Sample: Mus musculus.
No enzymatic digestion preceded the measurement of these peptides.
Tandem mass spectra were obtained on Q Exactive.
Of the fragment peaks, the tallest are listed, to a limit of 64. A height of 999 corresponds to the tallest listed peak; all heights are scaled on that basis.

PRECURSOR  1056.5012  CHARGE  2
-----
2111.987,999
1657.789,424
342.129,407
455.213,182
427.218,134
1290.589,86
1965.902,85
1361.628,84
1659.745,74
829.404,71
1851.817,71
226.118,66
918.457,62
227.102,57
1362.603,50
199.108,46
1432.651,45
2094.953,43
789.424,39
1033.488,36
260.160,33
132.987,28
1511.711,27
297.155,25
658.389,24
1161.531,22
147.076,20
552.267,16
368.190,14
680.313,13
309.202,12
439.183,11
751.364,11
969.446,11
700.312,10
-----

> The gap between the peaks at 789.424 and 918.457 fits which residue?
The observed gap, 129.033, agrees with the residue mass of glutamate (E), 129.043.

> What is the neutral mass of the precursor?
2110.988 Da, found by subtracting 1.00728 from the m/z and multiplying the difference by 2.

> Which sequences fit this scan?
PEDLPQAAEQDEMRLELQ
Probability: 0.99
Lower-ranked matches: none close

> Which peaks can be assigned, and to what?
147.076 is y1 | 199.108 is a2 | 226.118 is PQ internal | 227.102 is b2 | 260.160 is y2 | 297.155 is PQA internal | 342.129 is b3 | 368.190 is PQAA internal | 427.218 is a4 | 455.213 is b4 | 552.267 is b5 | 658.389 is y5 | 680.313 is b6 | 751.364 is b7 | 789.424 is y6 | 829.404 is y14 2+ | 918.457 is y7 | 1033.488 is y8 | 1290.589 is y10 | 1361.628 is y11 | 1432.651 is y12 | 1657.789 is y14 | 1965.902 is b17 | 2111.987 is precursor

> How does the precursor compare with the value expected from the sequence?
The deviation from the calculated m/z of 1056.4993 is +1.8 ppm.